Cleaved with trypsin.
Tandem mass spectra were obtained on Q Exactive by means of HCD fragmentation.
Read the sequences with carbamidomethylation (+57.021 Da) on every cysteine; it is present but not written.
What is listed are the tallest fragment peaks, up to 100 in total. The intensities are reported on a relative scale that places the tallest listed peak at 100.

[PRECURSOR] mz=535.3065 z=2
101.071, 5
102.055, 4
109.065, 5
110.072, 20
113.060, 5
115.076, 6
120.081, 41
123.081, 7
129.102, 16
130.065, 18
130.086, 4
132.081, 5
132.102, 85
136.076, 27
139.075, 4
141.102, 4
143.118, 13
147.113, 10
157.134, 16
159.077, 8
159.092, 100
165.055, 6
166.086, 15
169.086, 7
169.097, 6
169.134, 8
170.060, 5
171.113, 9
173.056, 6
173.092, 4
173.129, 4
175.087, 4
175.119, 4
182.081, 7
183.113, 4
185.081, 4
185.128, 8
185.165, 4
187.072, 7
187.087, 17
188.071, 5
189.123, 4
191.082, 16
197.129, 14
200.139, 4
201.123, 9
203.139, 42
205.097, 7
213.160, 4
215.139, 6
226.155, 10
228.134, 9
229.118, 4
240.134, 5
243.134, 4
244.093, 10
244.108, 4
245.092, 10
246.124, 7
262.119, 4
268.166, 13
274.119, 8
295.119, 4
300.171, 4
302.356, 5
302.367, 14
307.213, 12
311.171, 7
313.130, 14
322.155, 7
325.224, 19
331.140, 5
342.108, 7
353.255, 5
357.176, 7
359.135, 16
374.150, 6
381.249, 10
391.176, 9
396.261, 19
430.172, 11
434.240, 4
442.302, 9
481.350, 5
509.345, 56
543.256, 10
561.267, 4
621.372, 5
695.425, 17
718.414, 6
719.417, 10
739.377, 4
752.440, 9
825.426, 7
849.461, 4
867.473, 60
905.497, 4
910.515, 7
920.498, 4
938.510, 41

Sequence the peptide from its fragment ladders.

Precursor record: m/z 535.3065 | charge 2+ | neutral mass 1068.598 Da.

From the C-terminus, the y series, with water plus one proton (19.018) as its origin:
y1 132.102: +113.084 = L/I
y2 203.139: +71.037 = A
y(n) 561.267: +358.128 = an open gap
MH+ exceeds the last y ion by 508.34, corresponding to an open gap

b series, reading in from the N-terminus, initial value a proton (1.007):
b2 226.155: +225.148 = a gap, perhaps K + P
b3 325.224: +99.069 = V
b4 396.261: +71.037 = A
b5 509.345: +113.084 = L/I
b6 695.425: +186.080 = W
b7 752.440: +57.015 = G
b8 867.473: +115.033 = D
b9 938.510: +71.037 = A
From the final b ion to the full peptide (MH+, water subtracted): 113.09 = L/I

Result: <gap 225.148>VALWGDAL, incomplete where a mass is shown. Any L could be I.

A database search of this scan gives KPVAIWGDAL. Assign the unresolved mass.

The gap of 225.148 is KP, calculated 225.148.
Its calculated mass is 1068.597 Da, and the precursor gives 1068.598.

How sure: 99%
Labelled peaks: y1 = 132.102, int(VA-CO) = 143.118, int(DA-CO) = 159.077, Imm-W = 159.092, int(PV-CO) = 169.134, int(VA) = 171.113, int(GD) = 173.056, y2-H2O = 185.128, int(DA) = 187.072, int(PV) = 197.129, y2 = 203.139, b2 = 226.155, int(GDA) = 244.093, int(WG) = 244.108, int(PVA) = 268.166, int(IW) = 300.171, b3-H2O = 307.213, b3 = 325.224, y4-H2O = 357.176, int(WGD) = 359.135, int(PVAI) = 381.249, b4 = 396.261, int(WGDA) = 430.172, b8²⁺ = 434.240, a5 = 481.350, b5 = 509.345, y5-H2O = 543.256, y5 = 561.267, b6 = 695.425, b7 = 752.440, b8-H2O = 849.461, b8 = 867.473, a9 = 910.515, b9-H2O = 920.498, b9 = 938.510